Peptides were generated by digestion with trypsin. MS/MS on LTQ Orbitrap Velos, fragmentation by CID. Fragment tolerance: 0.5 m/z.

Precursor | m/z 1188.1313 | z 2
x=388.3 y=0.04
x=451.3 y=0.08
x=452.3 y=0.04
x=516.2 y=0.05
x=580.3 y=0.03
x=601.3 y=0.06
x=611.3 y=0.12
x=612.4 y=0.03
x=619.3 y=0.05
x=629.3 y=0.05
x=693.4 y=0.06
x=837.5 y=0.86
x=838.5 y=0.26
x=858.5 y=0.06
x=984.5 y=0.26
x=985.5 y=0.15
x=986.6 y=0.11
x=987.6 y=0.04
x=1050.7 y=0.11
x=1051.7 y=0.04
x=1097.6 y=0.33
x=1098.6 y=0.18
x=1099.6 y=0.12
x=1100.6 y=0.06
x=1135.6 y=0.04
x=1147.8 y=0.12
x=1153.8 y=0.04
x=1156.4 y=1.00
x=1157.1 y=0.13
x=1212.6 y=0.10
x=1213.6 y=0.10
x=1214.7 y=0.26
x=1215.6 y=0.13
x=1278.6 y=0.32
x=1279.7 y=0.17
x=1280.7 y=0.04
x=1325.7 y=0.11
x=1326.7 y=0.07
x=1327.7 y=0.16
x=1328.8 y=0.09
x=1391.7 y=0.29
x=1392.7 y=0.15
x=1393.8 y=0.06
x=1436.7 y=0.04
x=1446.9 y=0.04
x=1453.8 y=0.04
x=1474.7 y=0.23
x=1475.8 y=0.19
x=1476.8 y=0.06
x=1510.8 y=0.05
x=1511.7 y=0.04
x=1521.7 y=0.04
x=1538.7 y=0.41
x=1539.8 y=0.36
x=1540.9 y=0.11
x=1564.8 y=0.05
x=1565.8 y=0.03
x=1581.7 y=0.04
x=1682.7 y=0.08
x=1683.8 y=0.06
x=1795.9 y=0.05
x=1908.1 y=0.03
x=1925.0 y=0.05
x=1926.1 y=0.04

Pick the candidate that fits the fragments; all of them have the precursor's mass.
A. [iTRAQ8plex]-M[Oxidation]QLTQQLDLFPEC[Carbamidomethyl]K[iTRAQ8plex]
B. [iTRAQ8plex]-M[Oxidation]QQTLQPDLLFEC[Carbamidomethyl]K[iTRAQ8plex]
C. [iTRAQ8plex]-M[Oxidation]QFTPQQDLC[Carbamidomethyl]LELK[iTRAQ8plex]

Choice A, [iTRAQ8plex]-M[Oxidation]QLTQQLDLFPEC[Carbamidomethyl]K[iTRAQ8plex]. Counting the matched b and y ions gives 19 for A, 10 for B and 7 for C.

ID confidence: very strong
Peak assignments:
451.3	y1
580.3	b2
611.3	y2
612.4	y2 isotope
693.4	b3
837.5	y4
838.5	y4 isotope
984.5	y5
985.5	y5 isotope
1050.7	b6
1051.7	b6 isotope
1097.6	y6
1098.6	y6 isotope
1135.6	a7
1212.6	y7
1213.6	y7 isotope
1278.6	b8
1279.7	b8 isotope
1325.7	y8
1326.7	y8 isotope
1391.7	b9
1392.7	b9 isotope
1436.7	y9-NH3
1453.8	y9
1510.8	a10
1521.7	b10-NH3
1538.7	b10
1539.8	b10 isotope
1564.8	y10-NH3
1565.8	y10-NH3 isotope
1581.7	y10
1682.7	y11
1683.8	y11 isotope
1795.9	y12
1925.0	b13
1926.1	b13 isotope